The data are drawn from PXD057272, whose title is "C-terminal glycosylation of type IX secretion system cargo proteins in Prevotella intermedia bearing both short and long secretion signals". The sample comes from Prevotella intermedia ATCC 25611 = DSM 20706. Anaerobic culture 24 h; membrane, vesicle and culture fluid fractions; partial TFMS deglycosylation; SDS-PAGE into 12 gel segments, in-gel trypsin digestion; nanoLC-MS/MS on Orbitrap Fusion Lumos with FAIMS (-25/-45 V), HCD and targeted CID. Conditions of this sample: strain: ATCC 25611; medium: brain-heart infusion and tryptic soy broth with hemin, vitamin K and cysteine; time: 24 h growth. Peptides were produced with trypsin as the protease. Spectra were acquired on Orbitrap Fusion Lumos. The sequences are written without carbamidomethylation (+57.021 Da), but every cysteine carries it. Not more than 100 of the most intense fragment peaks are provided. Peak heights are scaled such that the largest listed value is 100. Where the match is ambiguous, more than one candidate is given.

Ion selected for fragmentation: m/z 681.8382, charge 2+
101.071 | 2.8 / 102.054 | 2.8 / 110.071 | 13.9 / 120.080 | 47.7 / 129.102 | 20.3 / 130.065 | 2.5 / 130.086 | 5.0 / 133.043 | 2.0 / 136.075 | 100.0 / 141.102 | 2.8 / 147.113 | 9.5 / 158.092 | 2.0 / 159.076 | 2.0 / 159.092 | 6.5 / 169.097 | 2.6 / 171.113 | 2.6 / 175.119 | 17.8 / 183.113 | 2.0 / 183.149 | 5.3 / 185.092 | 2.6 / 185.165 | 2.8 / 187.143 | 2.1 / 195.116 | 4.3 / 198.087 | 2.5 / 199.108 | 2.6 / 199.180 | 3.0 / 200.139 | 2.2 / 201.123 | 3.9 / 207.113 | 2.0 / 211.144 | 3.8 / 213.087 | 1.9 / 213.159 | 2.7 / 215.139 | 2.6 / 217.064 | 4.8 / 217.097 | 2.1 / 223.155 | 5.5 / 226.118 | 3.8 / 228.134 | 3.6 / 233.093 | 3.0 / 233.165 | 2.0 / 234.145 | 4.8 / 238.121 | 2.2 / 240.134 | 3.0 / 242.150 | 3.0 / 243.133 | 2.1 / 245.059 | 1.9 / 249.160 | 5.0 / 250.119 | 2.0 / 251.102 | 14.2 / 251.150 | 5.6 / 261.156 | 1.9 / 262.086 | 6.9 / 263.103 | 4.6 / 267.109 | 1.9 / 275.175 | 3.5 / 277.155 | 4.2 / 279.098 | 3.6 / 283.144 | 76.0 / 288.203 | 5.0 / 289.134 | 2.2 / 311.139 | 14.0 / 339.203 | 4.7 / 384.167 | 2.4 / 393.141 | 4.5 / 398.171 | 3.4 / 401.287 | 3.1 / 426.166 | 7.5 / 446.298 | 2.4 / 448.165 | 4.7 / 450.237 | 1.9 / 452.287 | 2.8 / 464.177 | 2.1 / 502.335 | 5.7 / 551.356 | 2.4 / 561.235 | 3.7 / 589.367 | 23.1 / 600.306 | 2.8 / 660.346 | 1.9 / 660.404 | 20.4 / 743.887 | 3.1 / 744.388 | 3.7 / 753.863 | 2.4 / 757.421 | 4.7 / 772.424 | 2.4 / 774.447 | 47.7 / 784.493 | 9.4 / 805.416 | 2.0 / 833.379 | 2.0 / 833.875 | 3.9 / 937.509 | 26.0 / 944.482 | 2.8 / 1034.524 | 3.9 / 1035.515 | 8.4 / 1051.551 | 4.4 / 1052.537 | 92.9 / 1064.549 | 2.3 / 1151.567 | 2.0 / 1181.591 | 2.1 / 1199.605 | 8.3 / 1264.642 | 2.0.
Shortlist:
1. YFN[+0.9840]YNASTILR (prob. 99%)
Mods: deamidation on N3
Formula: C63H91N15O19
Precursor mass error: +0.2 ppm
Explained intensity: 68%
Backbone bonds with an ion: 10 of 10
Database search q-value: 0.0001
Residues the ladder does not order: none
Labelled peaks: {"175.119": "y1+", "288.203": "y2+", "401.287": "y3+", "502.335": "y4+", "589.367": "y5+", "660.404": "y6+", "774.447": "y7+", "937.509": "y8+", "1052.537": "y9+", "1199.605": "y10+", "600.306": "y10++", "311.139": "b2+", "426.166": "b3+", "158.092": "y1-NH3+", "757.421": "y7-NH3+", "1034.524": "y9-H2O+", "1035.515": "y9-NH3+", "1181.591": "y10-H2O+", "283.144": "a2+", "398.171": "a3+", "159.076": "int AS", "187.143": "int TI-CO", "215.139": "int TI", "251.102": "int N[+0.9840]Y-CO", "263.103": "int FN[+0.9840]", "279.098": "int N[+0.9840]Y", "393.141": "int N[+0.9840]YN", "464.177": "int N[+0.9840]YNA", "120.080": "immonium F", "136.075": "immonium Y"}